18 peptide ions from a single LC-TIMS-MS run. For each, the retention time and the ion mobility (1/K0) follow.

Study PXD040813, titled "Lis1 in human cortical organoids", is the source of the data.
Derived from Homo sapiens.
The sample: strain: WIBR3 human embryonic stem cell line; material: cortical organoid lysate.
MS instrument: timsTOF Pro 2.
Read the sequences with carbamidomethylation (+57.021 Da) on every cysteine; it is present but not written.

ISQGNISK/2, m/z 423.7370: 6.4 min, 1/K0 0.729
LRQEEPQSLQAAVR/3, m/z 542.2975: 25.7 min, 1/K0 0.813
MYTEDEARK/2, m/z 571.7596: 4.3 min, 1/K0 0.859
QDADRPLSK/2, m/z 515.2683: 4.0 min, 1/K0 0.819
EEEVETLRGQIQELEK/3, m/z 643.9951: 52.5 min, 1/K0 0.834
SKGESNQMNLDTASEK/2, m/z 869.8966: 12.3 min, 1/K0 1.026
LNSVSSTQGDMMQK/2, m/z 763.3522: 22.6 min, 1/K0 0.966
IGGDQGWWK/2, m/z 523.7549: 40.4 min, 1/K0 0.787
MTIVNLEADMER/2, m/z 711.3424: 57.2 min, 1/K0 0.956
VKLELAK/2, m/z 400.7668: 15.5 min, 1/K0 0.740
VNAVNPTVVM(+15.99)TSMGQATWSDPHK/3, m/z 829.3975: 40.2 min, 1/K0 0.898
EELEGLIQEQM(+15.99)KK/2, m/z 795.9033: 36.1 min, 1/K0 1.048
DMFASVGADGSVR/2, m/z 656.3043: 46.0 min, 1/K0 0.918
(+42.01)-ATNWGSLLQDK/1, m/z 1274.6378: 67.2 min, 1/K0 1.530
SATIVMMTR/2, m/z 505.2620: 31.7 min, 1/K0 0.804
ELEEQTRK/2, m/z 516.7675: 0.2 min, 1/K0 0.805
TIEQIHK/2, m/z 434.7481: 4.3 min, 1/K0 0.733
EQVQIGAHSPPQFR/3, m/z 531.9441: 31.7 min, 1/K0 0.782